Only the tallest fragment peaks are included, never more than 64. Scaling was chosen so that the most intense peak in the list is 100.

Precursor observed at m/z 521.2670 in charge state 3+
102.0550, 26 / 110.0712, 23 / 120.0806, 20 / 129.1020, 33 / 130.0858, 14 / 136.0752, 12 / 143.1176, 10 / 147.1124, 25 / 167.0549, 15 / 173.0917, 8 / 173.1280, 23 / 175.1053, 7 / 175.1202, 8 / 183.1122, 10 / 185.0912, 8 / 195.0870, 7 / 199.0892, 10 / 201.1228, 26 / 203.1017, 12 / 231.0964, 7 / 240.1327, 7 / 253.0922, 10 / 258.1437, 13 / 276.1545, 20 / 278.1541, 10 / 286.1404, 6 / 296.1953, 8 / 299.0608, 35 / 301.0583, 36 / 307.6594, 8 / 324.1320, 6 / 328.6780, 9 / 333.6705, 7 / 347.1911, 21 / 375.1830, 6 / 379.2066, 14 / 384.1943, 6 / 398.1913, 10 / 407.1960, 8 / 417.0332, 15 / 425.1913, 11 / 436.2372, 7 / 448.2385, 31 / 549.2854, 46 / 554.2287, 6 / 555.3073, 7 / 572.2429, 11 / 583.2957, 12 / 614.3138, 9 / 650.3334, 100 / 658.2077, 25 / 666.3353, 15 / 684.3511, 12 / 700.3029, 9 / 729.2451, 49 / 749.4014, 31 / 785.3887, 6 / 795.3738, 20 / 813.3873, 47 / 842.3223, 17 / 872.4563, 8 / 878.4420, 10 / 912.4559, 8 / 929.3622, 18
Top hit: IQHGFTEVTTTAEK
P(correct): 99%
Molecular formula: C68H108N18O24
Matched intensity: 64%
Cleavages seen: 10 of 13
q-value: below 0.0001
Observed mass: 1560.779 Da
Fragment annotation:
  147.1124 y1 +K
  276.1545 y2 +E
  347.1911 y3 +A
  448.2385 y4 +T
  549.2854 y5 +T
  650.3334 y6 +T
  749.4014 y7 +V
  878.4420 y8 +E
  379.2066 b3 +IQH
  583.2957 b5 +GF
  684.3511 b6 +T
  813.3873 b7 +E
  407.1960 b7^2
  912.4559 b8 +V
  129.1020 y1-H2O
  130.0858 y1-NH3
  258.1437 y2-H2O
  666.3353 b6-H2O
  333.6705 b6-H2O^2
  795.3738 b7-H2O
  398.1913 b7-H2O^2
  785.3887 a7
  173.0917 int TA
  173.1280 int VT-CO
  175.1053 int TT-CO
  183.1122 int VT-H2O
  185.0912 int TT-H2O
  195.0870 int HG
  201.1228 int VT
  203.1017 int TT
  231.0964 int TE
  375.1830 int TTTA
  102.0550 E immonium
  110.0712 H immonium
  120.0806 F immonium

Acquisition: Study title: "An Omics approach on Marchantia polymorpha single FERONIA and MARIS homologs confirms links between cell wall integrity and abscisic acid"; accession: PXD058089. Sampled organism(s): Marchantia polymorpha. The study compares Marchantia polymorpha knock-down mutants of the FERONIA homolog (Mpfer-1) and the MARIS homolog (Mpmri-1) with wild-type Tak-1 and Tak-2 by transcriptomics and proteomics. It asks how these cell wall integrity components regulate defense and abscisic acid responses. The sample: run type: fraction series; material: thallus with rhizoids; pooled conditions: Tak-1, Tak-2, Mpfer-1, Mpmri-1; extract: strong cation exchange fractionation; fraction: SCX fraction 8. The proteins had been digested by trypsin. Spectra from Q Exactive Plus, fragmentation method HCD.